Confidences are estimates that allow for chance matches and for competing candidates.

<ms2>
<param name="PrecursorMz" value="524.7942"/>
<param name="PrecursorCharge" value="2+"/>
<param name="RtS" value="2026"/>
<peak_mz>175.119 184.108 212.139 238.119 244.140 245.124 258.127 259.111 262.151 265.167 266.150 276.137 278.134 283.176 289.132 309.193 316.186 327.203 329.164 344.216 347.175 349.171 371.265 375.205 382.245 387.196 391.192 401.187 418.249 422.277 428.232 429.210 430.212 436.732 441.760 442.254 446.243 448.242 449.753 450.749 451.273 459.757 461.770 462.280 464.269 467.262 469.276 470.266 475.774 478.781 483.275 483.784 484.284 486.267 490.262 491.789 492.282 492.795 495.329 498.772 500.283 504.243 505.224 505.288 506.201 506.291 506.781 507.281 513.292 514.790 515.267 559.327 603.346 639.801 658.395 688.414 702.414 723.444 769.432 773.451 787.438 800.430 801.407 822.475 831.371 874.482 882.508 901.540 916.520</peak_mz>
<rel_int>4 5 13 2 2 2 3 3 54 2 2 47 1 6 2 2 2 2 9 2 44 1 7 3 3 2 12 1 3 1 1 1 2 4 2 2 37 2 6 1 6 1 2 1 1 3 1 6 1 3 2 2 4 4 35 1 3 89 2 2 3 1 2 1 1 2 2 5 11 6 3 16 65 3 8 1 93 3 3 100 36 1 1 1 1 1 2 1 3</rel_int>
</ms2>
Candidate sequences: {"M[+15.9949]KAVIVESR": "very strong, 99%"}
PTMs: oxidation on M1
Formula: C44H81N13O14S
Error: -0.8 ppm
Explained intensity: 83%
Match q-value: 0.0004
Neutral mass: 1047.574 Da
Peak assignments:
* 175.12 = y_1
* 212.14 = b_2-CH4SO
* 244.14 = y_2-H2O
* 245.12 = y_2-NH3
* 258.13 = b_2-H2O
* 259.11 = b_2-NH3
* 262.15 = y_2
* 276.14 = b_2
* 283.18 = b_3-CH4SO
* 329.16 = b_3-H2O
* 347.18 = b_3
* 382.25 = b_4-CH4SO
* 391.19 = y_3
* 418.25 = a_4
* 428.23 = b_4-H2O
* 446.24 = b_4
* 451.27 = y_8 2+
* 490.26 = y_4
* 492.80 = prec-CH4SO 2+
* 495.33 = b_5-CH4SO
* 559.33 = b_5
* 603.35 = y_5
* 658.40 = b_6
* 702.41 = y_6
* 723.44 = b_7-CH4SO
* 769.43 = b_7-H2O
* 773.45 = y_7
* 787.44 = b_7
* 901.54 = y_8

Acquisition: Recorded for this sample: organism: acid mine drainage microbial community; material: biofilm; time: time point 0; setting: laboratory bioreactor, 40 °C, aerobic. The peptides result from digestion with trypsin. Instrument and fragmentation method: LTQ Orbitrap Velos, CID.